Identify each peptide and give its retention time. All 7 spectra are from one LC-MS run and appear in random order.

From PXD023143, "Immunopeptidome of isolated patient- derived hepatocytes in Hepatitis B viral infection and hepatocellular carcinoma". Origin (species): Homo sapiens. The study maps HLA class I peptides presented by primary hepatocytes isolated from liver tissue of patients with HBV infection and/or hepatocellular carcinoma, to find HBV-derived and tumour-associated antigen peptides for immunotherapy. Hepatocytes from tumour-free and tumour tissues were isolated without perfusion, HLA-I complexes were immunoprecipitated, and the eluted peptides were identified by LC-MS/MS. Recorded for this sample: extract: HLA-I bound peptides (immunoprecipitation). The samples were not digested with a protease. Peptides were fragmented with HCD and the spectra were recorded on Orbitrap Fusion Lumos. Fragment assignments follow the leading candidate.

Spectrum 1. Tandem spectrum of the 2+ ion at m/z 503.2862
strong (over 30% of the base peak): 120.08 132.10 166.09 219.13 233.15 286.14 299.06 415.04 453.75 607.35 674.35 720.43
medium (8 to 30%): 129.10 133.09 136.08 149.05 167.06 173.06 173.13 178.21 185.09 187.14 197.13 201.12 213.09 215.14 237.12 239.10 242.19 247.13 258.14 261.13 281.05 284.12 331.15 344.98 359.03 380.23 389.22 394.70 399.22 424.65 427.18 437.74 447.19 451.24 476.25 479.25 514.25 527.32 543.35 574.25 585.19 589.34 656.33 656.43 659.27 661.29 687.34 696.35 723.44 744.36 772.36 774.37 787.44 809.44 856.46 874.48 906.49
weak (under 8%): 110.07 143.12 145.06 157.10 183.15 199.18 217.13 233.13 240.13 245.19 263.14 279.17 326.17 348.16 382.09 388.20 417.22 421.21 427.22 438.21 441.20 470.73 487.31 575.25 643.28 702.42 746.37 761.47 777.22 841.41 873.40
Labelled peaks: [(132.10, "y1"), (219.13, "y2"), (479.25, "y4"), (607.35, "y5"), (720.43, "y6"), (173.06, "b2"), (286.14, "b3"), (399.22, "b4"), (527.32, "b5"), (674.35, "b6"), (787.44, "b7"), (874.48, "b8"), (437.74, "b8++"), (201.12, "y2-H2O"), (543.35, "y5-CH4SO"), (589.34, "y5-H2O"), (656.43, "y6-CH4SO"), (702.42, "y6-H2O"), (723.44, "b7-CH4SO"), (856.46, "b8-H2O"), (145.06, "a2"), (258.14, "a3"), (348.16, "int. M(+15.99)LS"), (389.22, "int. LKM(+15.99)"), (476.25, "int. KM(+15.99)LS")]
Putative IDs:
- DGLLKM(+15.99)LSL (99%)
Retention time: 77.5 min

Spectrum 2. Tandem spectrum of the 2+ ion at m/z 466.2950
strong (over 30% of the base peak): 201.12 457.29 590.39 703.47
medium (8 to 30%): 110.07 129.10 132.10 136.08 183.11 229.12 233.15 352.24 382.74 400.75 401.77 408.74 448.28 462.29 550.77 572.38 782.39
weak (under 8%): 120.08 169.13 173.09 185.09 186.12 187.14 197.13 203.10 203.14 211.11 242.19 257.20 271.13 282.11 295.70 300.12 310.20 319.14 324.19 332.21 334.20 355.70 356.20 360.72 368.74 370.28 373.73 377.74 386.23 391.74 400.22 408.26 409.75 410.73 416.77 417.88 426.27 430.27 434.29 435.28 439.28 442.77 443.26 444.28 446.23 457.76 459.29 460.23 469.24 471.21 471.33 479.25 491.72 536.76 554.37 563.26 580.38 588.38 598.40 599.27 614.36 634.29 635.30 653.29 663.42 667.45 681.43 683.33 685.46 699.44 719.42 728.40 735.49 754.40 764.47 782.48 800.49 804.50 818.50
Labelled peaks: [(132.10, "y1"), (233.15, "y2"), (334.20, "y3"), (462.29, "y4"), (590.39, "y5"), (295.70, "y5++"), (703.47, "y6"), (352.24, "y6++"), (401.77, "y7++"), (229.12, "b2"), (598.40, "b5"), (699.44, "b6"), (800.49, "b7"), (400.75, "b7++"), (444.28, "y4-H2O"), (572.38, "y5-H2O"), (685.46, "y6-H2O"), (211.11, "b2-H2O"), (324.19, "b3-H2O"), (580.38, "b5-H2O"), (681.43, "b6-H2O"), (782.48, "b7-H2O"), (391.74, "b7-H2O++"), (201.12, "a2"), (457.29, "p-H2O++"), (185.09, "int. TT-H2O"), (203.10, "int. TT"), (242.19, "int. LK"), (257.20, "int. KK"), (370.28, "int. LKK"), (459.29, "int. KKTT"), (471.33, "int. LKKT")]
Putative IDs:
- EVLKKTTL (99%)
Retention time: 32.6 min

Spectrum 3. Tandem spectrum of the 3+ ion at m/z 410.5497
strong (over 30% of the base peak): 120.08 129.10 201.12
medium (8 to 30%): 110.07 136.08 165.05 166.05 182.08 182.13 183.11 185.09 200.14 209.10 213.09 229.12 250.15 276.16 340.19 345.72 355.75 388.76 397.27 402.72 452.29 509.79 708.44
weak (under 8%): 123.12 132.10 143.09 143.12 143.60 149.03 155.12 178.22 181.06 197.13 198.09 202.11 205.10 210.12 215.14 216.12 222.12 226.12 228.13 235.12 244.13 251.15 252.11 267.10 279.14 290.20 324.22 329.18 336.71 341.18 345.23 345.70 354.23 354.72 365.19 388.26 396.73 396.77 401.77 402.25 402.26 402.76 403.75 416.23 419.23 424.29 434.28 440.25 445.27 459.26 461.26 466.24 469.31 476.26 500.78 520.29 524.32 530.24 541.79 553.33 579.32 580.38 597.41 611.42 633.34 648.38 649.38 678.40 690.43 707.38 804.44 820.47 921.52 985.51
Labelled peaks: [(166.05, "y1"), (279.14, "y2"), (530.24, "y4"), (985.51, "y8"), (541.79, "y9++"), (419.23, "b7++"), (476.26, "b8++"), (215.14, "y2-CH4SO"), (329.18, "y3-CH4SO"), (466.24, "y4-CH4SO"), (579.32, "y5-CH4SO"), (678.40, "y6-CH4SO"), (921.52, "y8-CH4SO"), (509.79, "y9-CH4SO++"), (110.07, "imm. H"), (120.08, "imm. F")]
Putative IDs:
- FPDKVLHNIM(+15.99) (99%)
Retention time: 49.6 min

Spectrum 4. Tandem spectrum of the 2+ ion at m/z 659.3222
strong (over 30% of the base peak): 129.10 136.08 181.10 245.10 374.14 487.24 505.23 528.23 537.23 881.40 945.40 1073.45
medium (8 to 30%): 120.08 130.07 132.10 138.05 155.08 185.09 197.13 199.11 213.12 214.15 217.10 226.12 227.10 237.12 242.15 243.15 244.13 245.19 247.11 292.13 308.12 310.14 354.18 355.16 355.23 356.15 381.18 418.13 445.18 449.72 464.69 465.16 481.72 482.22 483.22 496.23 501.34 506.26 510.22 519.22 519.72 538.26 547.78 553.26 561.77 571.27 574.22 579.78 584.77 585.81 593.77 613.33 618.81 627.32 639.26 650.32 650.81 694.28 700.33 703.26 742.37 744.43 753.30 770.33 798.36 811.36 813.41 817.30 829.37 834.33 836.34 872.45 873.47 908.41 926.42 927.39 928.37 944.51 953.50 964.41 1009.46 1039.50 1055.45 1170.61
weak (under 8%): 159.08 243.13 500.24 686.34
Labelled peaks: [(132.10, "y1"), (245.19, "y2"), (501.34, "y4"), (744.43, "y6"), (873.47, "y7"), (944.51, "y8"), (1170.61, "y10"), (585.81, "y10++"), (245.10, "b2"), (374.14, "b3"), (445.18, "b4"), (574.22, "b5"), (703.26, "b6"), (817.30, "b7"), (945.40, "b8"), (1073.45, "b9"), (537.23, "b9++"), (593.77, "b10++"), (355.23, "y3-H2O"), (181.10, "b2-CH4SO"), (310.14, "b3-CH4SO"), (381.18, "b4-CH4SO"), (510.22, "b5-CH4SO"), (639.26, "b6-CH4SO"), (753.30, "b7-CH4SO"), (881.40, "b8-CH4SO"), (927.39, "b8-H2O"), (928.37, "b8-NH3"), (464.69, "b8-NH3++"), (1009.46, "b9-CH4SO"), (1055.45, "b9-H2O"), (528.23, "b9-H2O++"), (584.77, "b10-H2O++"), (217.10, "a2"), (627.32, "p-CH4SO++"), (650.32, "p-H2O++"), (650.81, "p-NH3++")]
Putative IDs:
- M(+15.99)PEAEENKQII (99%)
Retention time: 41.9 min

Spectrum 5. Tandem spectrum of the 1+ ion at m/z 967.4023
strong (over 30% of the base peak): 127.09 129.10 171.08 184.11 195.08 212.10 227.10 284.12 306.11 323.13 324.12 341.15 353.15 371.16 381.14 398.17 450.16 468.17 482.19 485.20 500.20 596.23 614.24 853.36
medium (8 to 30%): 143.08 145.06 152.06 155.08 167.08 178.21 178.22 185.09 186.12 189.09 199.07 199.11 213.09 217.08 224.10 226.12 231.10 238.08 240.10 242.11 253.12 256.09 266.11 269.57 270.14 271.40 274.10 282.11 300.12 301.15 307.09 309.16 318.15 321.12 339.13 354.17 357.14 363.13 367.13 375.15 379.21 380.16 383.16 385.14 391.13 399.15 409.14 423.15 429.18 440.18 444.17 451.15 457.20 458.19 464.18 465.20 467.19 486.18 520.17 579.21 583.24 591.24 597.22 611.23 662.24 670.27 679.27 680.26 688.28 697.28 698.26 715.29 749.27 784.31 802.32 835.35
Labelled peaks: [(253.12, "y2"), (354.17, "y3"), (853.36, "y8"), (212.10, "b2"), (341.15, "b3"), (398.17, "b4"), (485.20, "b5"), (614.24, "b6"), (715.29, "b7"), (802.32, "b8"), (465.20, "y4-H2O"), (835.35, "y8-H2O"), (380.16, "b4-H2O"), (381.14, "b4-NH3"), (467.19, "b5-H2O"), (468.17, "b5-NH3"), (596.23, "b6-H2O"), (597.22, "b6-NH3"), (697.28, "b7-H2O"), (698.26, "b7-NH3"), (784.31, "b8-H2O"), (184.11, "a2"), (457.20, "a5"), (256.09, "int. EGS-H2O"), (266.11, "int. PEG-H2O"), (274.10, "int. EGS"), (284.12, "int. PEG"), (371.16, "int. PEGS"), (375.15, "int. GSET"), (500.20, "int. PEGSE")]
Putative IDs:
- NPEGSETSF (99%)
Retention time: 42.1 min

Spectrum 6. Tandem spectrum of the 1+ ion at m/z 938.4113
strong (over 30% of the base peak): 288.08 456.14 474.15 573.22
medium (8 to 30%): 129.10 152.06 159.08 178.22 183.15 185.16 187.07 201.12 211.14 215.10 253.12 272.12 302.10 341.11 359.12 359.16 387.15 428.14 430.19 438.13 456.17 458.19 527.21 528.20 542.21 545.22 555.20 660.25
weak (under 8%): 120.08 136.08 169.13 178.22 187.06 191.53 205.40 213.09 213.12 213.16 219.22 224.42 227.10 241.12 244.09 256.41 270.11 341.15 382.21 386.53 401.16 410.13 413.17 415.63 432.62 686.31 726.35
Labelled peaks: [(253.12, "y2"), (187.07, "b2"), (302.10, "b3"), (359.12, "b4"), (474.15, "b5"), (573.22, "b6"), (341.11, "b4-H2O"), (456.14, "b5-H2O"), (555.20, "b6-H2O"), (159.08, "a2"), (545.22, "a6"), (185.16, "int. VI-CO"), (201.12, "int. IS"), (213.16, "int. VI"), (215.10, "int. DV"), (244.09, "int. ADG"), (272.12, "int. GDV"), (288.08, "int. DGD"), (387.15, "int. DGDV"), (120.08, "imm. F")]
Putative IDs:
- DADGDVISF (99%)
Retention time: 72.8 min

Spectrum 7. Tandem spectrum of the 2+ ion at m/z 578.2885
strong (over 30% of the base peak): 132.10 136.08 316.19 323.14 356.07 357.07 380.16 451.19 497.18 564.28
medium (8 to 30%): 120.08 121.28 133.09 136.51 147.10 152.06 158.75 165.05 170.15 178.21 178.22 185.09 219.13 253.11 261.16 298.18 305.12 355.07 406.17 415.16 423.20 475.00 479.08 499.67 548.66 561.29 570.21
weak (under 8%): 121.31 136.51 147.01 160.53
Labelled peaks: [(132.10, "y1"), (219.13, "y2"), (316.19, "y3"), (323.14, "b3"), (380.16, "b4"), (451.19, "b5"), (564.28, "b6"), (298.18, "y3-H2O"), (305.12, "b3-H2O"), (423.20, "a5"), (185.09, "int. PS"), (261.16, "int. IF"), (120.08, "imm. F")]
Putative IDs:
- (-17.03)-QPNGAIFEPSL (99%)
Retention time: 91.0 min